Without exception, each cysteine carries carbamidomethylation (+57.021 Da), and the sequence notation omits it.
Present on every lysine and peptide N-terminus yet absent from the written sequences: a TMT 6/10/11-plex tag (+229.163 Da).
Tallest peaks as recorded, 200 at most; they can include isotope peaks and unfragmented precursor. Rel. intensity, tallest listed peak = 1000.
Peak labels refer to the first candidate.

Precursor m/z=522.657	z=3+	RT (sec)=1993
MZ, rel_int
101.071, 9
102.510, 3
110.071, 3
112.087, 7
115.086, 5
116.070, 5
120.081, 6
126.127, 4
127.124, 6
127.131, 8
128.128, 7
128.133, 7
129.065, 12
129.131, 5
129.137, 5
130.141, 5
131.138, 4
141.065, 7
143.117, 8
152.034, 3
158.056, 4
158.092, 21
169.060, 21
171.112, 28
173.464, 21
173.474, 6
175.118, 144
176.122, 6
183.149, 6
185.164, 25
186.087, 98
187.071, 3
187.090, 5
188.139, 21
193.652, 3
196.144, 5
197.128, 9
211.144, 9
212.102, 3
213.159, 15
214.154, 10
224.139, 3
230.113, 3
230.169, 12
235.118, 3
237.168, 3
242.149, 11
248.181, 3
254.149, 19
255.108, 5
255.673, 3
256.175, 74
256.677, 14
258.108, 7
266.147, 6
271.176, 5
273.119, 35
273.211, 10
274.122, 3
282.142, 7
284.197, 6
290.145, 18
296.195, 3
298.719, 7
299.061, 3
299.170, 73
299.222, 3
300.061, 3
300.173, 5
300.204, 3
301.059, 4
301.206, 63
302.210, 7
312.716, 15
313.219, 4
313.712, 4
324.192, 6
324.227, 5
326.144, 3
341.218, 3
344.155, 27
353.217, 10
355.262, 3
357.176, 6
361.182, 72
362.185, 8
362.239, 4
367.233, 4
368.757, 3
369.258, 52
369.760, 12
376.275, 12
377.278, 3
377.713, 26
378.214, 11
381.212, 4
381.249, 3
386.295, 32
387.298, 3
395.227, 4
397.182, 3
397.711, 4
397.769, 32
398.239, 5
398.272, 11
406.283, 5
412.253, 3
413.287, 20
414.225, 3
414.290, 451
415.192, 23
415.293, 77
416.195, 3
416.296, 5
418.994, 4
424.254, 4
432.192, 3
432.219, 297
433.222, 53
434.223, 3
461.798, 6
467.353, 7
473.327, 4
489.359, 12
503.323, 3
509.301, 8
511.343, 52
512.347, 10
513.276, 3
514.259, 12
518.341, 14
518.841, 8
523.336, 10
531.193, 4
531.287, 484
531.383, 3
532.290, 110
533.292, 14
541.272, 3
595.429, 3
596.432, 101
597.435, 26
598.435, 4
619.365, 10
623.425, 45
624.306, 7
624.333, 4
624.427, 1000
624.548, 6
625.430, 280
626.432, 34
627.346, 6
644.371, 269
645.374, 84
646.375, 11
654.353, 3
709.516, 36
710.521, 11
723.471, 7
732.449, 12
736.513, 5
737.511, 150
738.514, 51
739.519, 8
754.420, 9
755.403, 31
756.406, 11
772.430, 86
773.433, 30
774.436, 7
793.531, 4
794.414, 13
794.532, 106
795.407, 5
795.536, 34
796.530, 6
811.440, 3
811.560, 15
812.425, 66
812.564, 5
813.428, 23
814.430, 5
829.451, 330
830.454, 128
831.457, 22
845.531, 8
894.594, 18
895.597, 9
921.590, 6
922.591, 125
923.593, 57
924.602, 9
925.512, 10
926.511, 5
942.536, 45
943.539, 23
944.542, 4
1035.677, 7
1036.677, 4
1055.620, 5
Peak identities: y_1 = 175.12, y_2 = 290.15, y_3 = 361.18, y_4 = 432.22, y_5 = 531.29, y_5^2 = 266.15, y_6 = 644.37, y_7 = 772.43, y_8 = 829.45, y_9 = 942.54, y_10 = 1055.62, b_1 = 301.21, b_2 = 414.29, b_3 = 511.34, b_4 = 624.43, b_5 = 737.51, b_6 = 794.53, b_7 = 922.59, b_8 = 1035.68, y_1-17 = 158.09, y_2-17 = 273.12, y_3-17 = 344.16, y_4-17 = 415.19, y_5-18 = 513.28, y_5-17 = 514.26, y_6-17 = 627.35, y_7-18 = 754.42, y_7-17 = 755.40, y_7-18^2 = 377.71, y_8-18 = 811.44, y_8-17 = 812.43, y_9-17 = 925.51, a_1 = 273.21, a_2 = 386.30, a_4 = 596.43, a_5 = 709.52, a_7 = 894.59, int IG-28 = 143.12, int IG = 171.11, int IP-28 = 183.15, int LV-28 = 185.16, int GQ = 186.09, int AD = 187.07, int IP = 211.14, int LV = 213.16, int QL-28 = 214.15, int QL = 242.15, int AAD = 258.11, int LIG = 284.20, int IGQ = 299.17, int IPL = 324.23, int QLV = 341.22, int VAAD = 357.18, int PLIG = 381.25, int GQLV = 398.24, int LIGQ = 412.25, imm(Q) = 101.07, imm(R-17) = 112.09, whole tag = 230.17, reporter = 126.13, reporter = 127.12, reporter = 127.13, reporter = 128.13, reporter = 128.13, reporter = 129.13, reporter = 129.14, reporter = 130.14, reporter = 131.14, y_1+i = 176.12, int GQ+i = 187.09, y_2-17+i = 274.12, int IGQ+i = 300.17, b_1+i = 302.21, y_3+i = 362.19, y_7-18^2+i = 378.21, a_2+i = 387.30, b_2+i = 415.29, y_4-17+i = 416.20, b_2+2i = 416.30, y_4+i = 433.22, y_4+2i = 434.22, b_3+i = 512.35, y_5+i = 532.29, y_5+2i = 533.29, a_4+i = 597.44, a_4+2i = 598.44, b_4+i = 625.43, b_4+2i = 626.43, y_6+i = 645.37, y_6+2i = 646.38, a_5+i = 710.52, b_5+i = 738.51, b_5+2i = 739.52, y_7-17+i = 756.41, y_7+i = 773.43, y_7+2i = 774.44, b_6+i = 795.54, y_8-17+i = 813.43, y_8-17+2i = 814.43, y_8+i = 830.45, y_8+2i = 831.46, a_7+i = 895.60, b_7+i = 923.59, b_7+2i = 924.60, y_9-17+i = 926.51, y_9+i = 943.54, y_9+2i = 944.54, b_8+i = 1036.68
Candidates, best first:
#1 AIPLIGQLVAADR (confidence 99%)
Chemical formula: C68[13C]4H125N18[15N]O19 | Share of listed intensity explained: 88% | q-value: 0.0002 | From protein: 2-methoxy-6-polyprenyl-1,4-benzoquinol methylase, mitochondrial (COQ5, G0S8V1) | Location: 304-316 | Measured neutral mass: 1564.949 Da
Looks chimeric with: LFELLPHLK [z=3] - y_1 = 376.28, y_2 = 489.36, b_3 = 619.37, y_4 = 723.47, b_4 = 732.45, b_5 = 845.53

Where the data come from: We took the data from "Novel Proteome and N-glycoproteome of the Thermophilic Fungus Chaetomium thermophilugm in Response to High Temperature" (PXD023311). In terms of species, the sample is from Thermochaetoides thermophila. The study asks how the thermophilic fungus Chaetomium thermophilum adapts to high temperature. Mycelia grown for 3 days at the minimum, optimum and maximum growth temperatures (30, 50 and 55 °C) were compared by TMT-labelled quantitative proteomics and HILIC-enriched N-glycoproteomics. Sample conditions: strain: CGMCC 3.17990; material: mycelium; medium: CCM medium; time: 3 days growth; temperature: 30, 50 and 55 °C mixed in one TMT set; fraction: 10. Proteins were digested with trypsin. The spectra come from Q Exactive Plus, and fragmentation was by HCD.